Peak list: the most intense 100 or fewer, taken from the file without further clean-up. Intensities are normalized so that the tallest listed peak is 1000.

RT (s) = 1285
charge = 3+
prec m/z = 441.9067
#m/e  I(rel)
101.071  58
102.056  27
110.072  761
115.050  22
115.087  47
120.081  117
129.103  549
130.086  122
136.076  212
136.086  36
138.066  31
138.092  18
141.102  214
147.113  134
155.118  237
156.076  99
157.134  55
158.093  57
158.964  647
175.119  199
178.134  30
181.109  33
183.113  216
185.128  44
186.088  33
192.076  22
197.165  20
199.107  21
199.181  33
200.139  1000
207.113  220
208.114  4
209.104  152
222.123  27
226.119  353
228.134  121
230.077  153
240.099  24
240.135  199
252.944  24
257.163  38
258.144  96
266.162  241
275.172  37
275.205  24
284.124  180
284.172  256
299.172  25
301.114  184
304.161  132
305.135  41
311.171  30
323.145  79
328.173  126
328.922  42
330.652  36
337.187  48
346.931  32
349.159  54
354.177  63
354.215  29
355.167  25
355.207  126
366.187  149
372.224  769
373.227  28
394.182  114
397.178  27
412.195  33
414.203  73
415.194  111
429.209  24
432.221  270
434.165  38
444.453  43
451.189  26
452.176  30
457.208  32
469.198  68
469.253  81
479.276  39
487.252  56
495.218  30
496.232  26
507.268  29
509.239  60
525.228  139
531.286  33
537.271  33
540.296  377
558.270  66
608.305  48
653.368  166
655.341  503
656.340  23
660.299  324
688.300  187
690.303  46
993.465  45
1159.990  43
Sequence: EKNDALLANAHK, 0.99
Modified residues: none
Chemical formula: C56H94N18O19
Theoretical neutral mass: 1322.6943 Da
Precursor error: +3.0 ppm
Explained intensity: 30%
Observed mass: 1322.698 Da
What each peak is: a1 = 102.056, imm(H) = 110.072, y1-H2O = 129.103, y1-NH3 = 130.086, y1 = 147.113, b2-H2O = 240.135, b2 = 258.144, y2-H2O = 266.162, y2 = 284.172, int. LAN = 299.172, int. NDA = 301.114, int. NAH = 323.145, b3-H2O = 354.177, b3-NH3 = 355.167, y3 = 355.207, int. ANAH = 394.182, int. KNDA = 429.209, b4-H2O = 469.198, y4 = 469.253, y5 = 540.296, y6 = 653.368
Likely interfering peptide: NIPADPQK/2 at m/z 441.74, with b2 = 228.134, y2 = 275.172, y3 = 372.224, y4 = 487.252, b6 = 608.305, y6 = 655.341

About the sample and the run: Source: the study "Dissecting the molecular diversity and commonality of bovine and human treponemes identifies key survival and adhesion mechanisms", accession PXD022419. Sample details: material: cell pellet. Enzyme used for proteolysis: trypsin. Acquisition was done on Q Exactive.